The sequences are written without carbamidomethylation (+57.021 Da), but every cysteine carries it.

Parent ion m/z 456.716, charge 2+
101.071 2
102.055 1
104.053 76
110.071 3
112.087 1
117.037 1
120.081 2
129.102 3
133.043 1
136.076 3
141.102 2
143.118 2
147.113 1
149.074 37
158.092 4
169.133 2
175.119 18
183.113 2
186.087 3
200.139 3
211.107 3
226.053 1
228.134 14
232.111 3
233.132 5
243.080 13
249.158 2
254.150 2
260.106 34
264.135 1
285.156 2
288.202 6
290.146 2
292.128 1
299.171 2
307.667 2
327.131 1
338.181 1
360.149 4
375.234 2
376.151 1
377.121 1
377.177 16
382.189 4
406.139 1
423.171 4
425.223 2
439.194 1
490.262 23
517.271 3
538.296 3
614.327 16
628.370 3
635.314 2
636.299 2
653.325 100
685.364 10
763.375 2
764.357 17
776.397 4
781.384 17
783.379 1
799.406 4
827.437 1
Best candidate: MQYLSDR [99%]
Cleavages seen: 6 of 6
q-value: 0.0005
Neutral mass: 911.417 Da
Stretches of unproven order: none
What each peak is: immonium Q = 101.071, immonium M = 104.053, immonium R-NH3 = 112.087, immonium Y = 136.076, y1-NH3 = 158.092, y1 = 175.119, a2 = 232.111, b2-NH3 = 243.080, b2 = 260.106, internal QY-CO = 264.135, y2 = 290.146, internal QY = 292.128, y3-NH3 = 360.149, y3 = 377.177, y6-H2O++ = 382.189, b3-NH3 = 406.139, b3 = 423.171, y4 = 490.262, y5-H2O = 635.314, y5-NH3 = 636.299, y5 = 653.325, y6-H2O = 763.375, y6-NH3 = 764.357, y6 = 781.384

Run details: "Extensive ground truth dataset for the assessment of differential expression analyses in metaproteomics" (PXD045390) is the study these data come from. Digestion protease: trypsin. The spectra come from Orbitrap Exploris 480, and fragmentation was by HCD.